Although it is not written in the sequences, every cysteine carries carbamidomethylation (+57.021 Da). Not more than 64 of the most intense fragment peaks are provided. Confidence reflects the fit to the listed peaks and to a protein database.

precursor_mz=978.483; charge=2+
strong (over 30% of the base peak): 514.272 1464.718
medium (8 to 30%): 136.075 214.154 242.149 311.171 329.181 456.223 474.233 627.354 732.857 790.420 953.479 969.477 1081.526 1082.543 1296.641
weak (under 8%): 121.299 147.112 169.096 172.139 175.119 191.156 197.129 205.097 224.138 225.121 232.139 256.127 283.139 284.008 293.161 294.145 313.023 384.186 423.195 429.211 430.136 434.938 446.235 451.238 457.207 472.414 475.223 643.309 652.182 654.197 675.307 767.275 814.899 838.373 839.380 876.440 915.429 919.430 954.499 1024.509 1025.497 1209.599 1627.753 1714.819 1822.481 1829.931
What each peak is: 175.119 is y1 +R, 232.139 is y2 +G, 514.272 is y5 +PGQ, 627.354 is y6 +I, 790.420 is y7 +Y, 953.479 is y8 +Y, 1024.509 is y9 +A, 1209.599 is y11 +QG, 1296.641 is y12 +S, 1464.718 is y14 +PA, 732.857 is y14^2, 1714.819 is y16 +SY, 242.149 is b2 +QI, 329.181 is b3 +S, 224.138 is b2-H2O, 225.121 is b2-NH3, 311.171 is b3-H2O, 474.233 is b4-H2O, 475.223 is b4-NH3, 643.309 is b6-NH3, 214.154 is a2, 969.477 is p-H2O^2, 169.096 is internal-PA, 256.127 is internal-PAS, 283.139 is internal-PGQ, 384.186 is internal-PASQ, 136.075 is imm. Y
Sequence: QISYPASQGAYYIPGQGR
ID confidence: almost certain
Other possibilities: none
Calculated mass: 1954.9537 Da
Share of listed intensity explained: 73%
Backbone bonds with an ion: 12 of 17
Protein match: Eukaryotic translation initiation factor 4 gamma 1 (EIF4G1, Q04637)

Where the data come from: The sample comes from Homo sapiens. Fragmentation was carried out by HCD.